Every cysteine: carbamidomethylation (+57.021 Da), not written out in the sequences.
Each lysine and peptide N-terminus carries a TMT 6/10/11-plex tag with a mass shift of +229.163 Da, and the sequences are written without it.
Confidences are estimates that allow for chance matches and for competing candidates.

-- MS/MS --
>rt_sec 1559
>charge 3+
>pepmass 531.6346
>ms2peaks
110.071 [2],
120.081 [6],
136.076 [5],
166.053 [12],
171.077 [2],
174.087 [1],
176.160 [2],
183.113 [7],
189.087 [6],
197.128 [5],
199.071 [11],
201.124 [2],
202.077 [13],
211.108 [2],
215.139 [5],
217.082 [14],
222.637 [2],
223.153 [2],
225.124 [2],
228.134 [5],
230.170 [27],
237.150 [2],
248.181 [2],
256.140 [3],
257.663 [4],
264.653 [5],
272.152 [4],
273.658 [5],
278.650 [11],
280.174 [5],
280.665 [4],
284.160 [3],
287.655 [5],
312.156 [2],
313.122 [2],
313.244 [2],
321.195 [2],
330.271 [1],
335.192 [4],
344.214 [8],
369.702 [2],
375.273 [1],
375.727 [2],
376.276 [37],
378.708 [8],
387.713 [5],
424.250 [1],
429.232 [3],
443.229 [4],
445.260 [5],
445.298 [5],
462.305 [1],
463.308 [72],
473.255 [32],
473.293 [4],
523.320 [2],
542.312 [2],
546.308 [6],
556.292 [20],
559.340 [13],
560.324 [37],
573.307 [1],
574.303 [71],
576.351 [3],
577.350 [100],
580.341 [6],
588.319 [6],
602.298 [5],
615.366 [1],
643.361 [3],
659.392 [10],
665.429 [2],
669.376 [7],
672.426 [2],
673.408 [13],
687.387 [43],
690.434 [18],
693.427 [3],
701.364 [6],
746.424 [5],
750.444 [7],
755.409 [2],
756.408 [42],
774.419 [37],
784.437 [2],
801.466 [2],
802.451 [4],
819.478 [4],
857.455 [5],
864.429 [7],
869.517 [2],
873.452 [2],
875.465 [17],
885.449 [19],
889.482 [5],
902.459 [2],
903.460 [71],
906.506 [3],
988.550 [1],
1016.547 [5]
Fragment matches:
  376.276 y1+ +K
  463.308 y2+ +S
  577.350 y3+ +N
  690.434 y4+ +L
  819.478 y5+ +E
  906.506 y6+ +S
  344.214 b1+ +N
  473.255 b2+ +E
  574.303 b3+ +T
  687.387 b4+ +L
  774.419 b5+ +S
  903.460 b6+ +E
  1016.547 b7+ +L
  445.298 y2-H2O+
  223.153 y2-H2O++
  559.340 y3-H2O+
  560.324 y3-NH3+
  280.174 y3-H2O++
  280.665 y3-NH3++
  672.426 y4-H2O+
  673.408 y4-NH3+
  801.466 y5-H2O+
  802.451 y5-NH3+
  889.482 y6-NH3+
  556.292 b3-H2O+
  669.376 b4-H2O+
  756.408 b5-H2O+
  885.449 b6-H2O+
  445.260 a2+
  546.308 a3+
  659.392 a4+
  746.424 a5+
  875.465 a6+
  988.550 a7+
  183.113 internal-LS-H2O
  189.087 internal-SE-CO
  197.128 internal-TL-H2O
  199.071 internal-SE-H2O
  201.124 internal-LS
  215.139 internal-TL
  217.082 internal-SE
  228.134 internal-LN
  230.170 whole tag
Possible sequences:
1. NETLSELNSK, firm
Mods: only the fixed ones
Formula: C62[13C]8H119N15[15N]2O24
Theoretical neutral mass: 1591.8823 Da
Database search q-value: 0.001
From protein: Zinc ribbon domain protein (CRDW_39130, A0A1N7NI80)
Protein positions: 130-139
Measured neutral mass: 1591.882 Da

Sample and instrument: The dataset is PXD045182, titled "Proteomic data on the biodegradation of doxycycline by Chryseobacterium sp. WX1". The origin of the sample is Chryseobacterium sp. P567. Experimental condition: strain: WX1; material: cells; time: 24 h; medium: doxycycline degradation medium. The protein sample was treated with trypsin for digestion. Peptides were fragmented with HCD and the spectra were recorded on Orbitrap Exploris 480.